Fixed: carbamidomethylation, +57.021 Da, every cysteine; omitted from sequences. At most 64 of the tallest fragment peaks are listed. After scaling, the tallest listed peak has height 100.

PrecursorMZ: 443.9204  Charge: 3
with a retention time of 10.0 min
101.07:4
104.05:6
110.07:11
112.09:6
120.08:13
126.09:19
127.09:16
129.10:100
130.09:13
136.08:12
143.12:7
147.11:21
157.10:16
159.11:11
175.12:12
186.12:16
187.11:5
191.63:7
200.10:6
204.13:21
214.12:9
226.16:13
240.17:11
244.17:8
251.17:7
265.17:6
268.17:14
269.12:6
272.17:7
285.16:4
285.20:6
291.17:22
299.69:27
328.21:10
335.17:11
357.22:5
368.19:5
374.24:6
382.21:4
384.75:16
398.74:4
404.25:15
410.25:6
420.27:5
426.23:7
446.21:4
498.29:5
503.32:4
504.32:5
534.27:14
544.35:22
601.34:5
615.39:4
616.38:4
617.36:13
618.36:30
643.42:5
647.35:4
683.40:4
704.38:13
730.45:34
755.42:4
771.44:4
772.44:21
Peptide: RKPPFGIAQMGK (near certain)
Mods: none
Elemental formula: C60H100N18O14S
Mass error: +0.5 ppm
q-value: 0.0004
Protein: Glycine--tRNA ligase (glyQS, Q9L2H9)
Measured neutral mass: 1328.739 Da
Order not shown by the fragments: R1-K2, P4-F5, A8-Q9
What each peak is: y1 +K 147.11, y2 +G 204.13, y3 +M 335.17, y5 +AQ 534.27, y6 +I 647.35, y7 +G 704.38, b2 +RK 285.20, b3++ +P 191.63, b6 +PFG 683.40, b7++ +I 398.74, b9++ +AQ 498.29, y1-H2O 129.10, y1-NH3 130.09, y2-H2O 186.12, y2-NH3 187.11, y4-NH3 446.21, immonium Q 101.07, immonium M 104.05, immonium R-NH3 112.09, immonium F 120.08

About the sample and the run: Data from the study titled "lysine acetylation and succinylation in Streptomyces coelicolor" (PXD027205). Organism(s): Streptomyces coelicolor. Recorded for this sample: strain: M145; material: mycelium cells; medium: TSB with 50 mM glucose; time: log phase, 2 days. The sample was digested using trypsin. Mass spectrometer Q Exactive HF-X, fragmentation HCD.